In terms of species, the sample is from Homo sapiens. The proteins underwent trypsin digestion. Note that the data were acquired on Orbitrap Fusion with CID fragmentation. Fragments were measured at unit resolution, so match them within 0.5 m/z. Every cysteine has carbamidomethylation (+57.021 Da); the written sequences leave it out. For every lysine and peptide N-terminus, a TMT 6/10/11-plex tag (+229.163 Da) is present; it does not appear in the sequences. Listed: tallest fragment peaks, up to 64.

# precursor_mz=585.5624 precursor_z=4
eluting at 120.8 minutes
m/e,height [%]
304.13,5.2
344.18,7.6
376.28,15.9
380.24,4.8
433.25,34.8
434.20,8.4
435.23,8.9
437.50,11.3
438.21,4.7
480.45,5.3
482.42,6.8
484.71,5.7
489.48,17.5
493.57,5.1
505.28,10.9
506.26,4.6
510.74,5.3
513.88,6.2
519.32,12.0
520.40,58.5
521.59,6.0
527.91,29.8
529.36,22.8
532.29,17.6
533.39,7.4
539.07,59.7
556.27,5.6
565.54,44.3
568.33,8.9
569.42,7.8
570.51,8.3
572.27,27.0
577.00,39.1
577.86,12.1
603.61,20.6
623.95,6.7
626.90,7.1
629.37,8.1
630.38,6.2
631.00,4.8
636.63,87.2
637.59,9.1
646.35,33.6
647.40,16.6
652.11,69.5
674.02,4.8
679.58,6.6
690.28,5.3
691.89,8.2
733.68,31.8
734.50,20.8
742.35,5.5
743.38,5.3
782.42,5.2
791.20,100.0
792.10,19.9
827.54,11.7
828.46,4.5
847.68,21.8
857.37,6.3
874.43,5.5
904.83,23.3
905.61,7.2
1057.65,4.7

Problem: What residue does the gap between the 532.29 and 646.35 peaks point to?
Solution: They sit 114.06 apart, and that matches asparagine (N) (residue mass 114.04).

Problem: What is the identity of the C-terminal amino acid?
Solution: R = arginine.

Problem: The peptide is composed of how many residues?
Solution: Residue count: 15.

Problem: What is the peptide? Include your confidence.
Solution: KDFNLPEYDLNVEER [0.99]

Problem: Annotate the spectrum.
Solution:
y_2+ 304.13
y_6++ 380.24
y_3+ 433.25
y_3+ isotope 434.20
b_4++ 482.42
y_8++ 519.32
y_4+ 532.29
y_4+ isotope 533.39
b_5++ 539.07
y_5-NH3+ 629.37
y_5+ 646.35
y_5+ isotope 647.40
b_7++ 652.11
b_8++ 733.68
b_9++ 791.20
b_10++ 847.68
y_7+ 874.43
b_11++ 904.83